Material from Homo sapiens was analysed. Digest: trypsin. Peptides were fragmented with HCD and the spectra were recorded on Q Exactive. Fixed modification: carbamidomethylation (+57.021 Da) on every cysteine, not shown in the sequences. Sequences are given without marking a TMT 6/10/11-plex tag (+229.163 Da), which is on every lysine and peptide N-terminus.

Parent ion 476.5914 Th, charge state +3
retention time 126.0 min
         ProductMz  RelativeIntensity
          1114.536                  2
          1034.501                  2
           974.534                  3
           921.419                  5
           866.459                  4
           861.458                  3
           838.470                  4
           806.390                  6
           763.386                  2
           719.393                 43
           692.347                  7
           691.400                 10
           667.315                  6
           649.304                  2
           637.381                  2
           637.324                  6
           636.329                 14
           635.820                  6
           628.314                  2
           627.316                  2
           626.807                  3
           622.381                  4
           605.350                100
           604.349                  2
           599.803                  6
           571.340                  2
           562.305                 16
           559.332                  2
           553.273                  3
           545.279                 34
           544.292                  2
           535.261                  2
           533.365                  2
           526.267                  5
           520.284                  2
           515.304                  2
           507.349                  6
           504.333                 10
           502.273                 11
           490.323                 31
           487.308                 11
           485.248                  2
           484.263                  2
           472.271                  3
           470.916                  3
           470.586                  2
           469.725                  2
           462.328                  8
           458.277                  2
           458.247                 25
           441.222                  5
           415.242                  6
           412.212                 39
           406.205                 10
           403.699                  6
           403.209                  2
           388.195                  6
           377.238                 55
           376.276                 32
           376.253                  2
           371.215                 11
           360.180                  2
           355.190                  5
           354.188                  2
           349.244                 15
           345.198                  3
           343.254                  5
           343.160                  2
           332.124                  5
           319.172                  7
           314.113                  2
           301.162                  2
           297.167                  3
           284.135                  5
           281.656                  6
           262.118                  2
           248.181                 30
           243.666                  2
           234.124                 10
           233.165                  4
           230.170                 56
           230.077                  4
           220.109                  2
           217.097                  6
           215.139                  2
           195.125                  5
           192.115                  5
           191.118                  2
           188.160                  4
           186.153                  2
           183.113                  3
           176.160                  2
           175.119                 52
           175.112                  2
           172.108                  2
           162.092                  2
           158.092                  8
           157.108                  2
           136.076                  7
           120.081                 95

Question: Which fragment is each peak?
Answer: y1 +R (175.119), y5 (562.305), y5++ (281.656), y6++ +F (355.190), y7++ +N (412.212), y8++ +D (469.725), y9++ +L (526.267), b1 +F (377.238), b2 +L (490.323), b3 +D (605.350), b4 +N (719.393), b5 +F (866.459), y1-H2O (157.108), y1-NH3 (158.092), y3-NH3 (371.215), y4-NH3 (458.247), y5-H2O (544.292), y5-NH3 (545.279), y6-NH3 (692.347), y7-NH3 (806.390), y7-H2O++ (403.209), y7-NH3++ (403.699), y8-NH3 (921.419), y9-NH3 (1034.501), a1 (349.244), a2 (462.328), a4 (691.400), a5 (838.470), prec-H2O+++ (470.586), prec-NH3+++ (470.916), int DN (230.077), int NF-CO (234.124), int NF (262.118), int SGR (301.162), int LDN (343.160), int SSGR (388.195), imm F (120.081), cleaved tag (230.170)

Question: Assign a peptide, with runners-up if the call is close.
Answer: FLDNFSSGRR - secure

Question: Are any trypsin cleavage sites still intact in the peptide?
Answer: The number of missed sites is 1: after R9.